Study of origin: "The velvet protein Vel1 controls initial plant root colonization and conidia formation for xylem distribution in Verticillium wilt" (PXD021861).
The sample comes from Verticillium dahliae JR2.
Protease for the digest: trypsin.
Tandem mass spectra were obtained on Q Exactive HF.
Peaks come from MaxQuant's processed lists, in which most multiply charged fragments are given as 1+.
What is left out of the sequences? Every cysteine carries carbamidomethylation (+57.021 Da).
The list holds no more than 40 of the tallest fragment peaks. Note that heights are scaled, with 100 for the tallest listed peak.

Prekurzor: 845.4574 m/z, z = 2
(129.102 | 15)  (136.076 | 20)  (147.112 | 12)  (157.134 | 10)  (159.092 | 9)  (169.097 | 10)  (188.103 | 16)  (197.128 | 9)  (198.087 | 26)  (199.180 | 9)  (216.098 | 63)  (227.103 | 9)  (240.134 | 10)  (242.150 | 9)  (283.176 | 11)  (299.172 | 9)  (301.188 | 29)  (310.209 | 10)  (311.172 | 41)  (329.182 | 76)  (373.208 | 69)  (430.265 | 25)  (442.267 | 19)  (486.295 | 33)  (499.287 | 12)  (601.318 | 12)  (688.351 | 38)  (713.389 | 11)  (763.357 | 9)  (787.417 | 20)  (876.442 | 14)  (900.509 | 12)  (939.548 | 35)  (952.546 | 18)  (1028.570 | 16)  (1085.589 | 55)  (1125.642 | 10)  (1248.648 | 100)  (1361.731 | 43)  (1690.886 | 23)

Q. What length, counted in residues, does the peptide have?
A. It has 16 residues.

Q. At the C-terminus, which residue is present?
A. That is lysine (K).

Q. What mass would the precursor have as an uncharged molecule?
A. 1688.900 Da, the result of (m/z minus 1.00728) times 2.

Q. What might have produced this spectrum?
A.
1. NTLLYGGALVSDLPEK (0.99)

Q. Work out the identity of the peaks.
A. 129.102 -> y_1-H2O, 136.076 -> imm Y, 147.112 -> y_1, 188.103 -> a_2, 198.087 -> b_2-H2O, 216.098 -> b_2, 227.103 -> int PE, 242.150 -> int GAL, 299.172 -> int GGAL, 301.188 -> a_3, 311.172 -> b_3-H2O, 329.182 -> b_3, 373.208 -> y_3, 442.267 -> b_4, 486.295 -> y_4, 601.318 -> y_5, 688.351 -> y_6, 787.417 -> y_7, 900.509 -> y_8, 1028.570 -> y_10, 1085.589 -> y_11, 1248.648 -> y_12, 1361.731 -> y_13

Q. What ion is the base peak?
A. m/z 1248.648 is due to y_12, that is, the last 12 residues (YGGALVSDLPEK), charge 1+.

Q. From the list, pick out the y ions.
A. y1, y3, y4, y5, y6, y7, y8, y10, y11, y12 and y13.

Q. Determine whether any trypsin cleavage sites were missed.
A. None.

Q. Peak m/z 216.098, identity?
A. The identity of the m/z 216.098 peak is b_2: the first 2 residues (NT), charge 1+.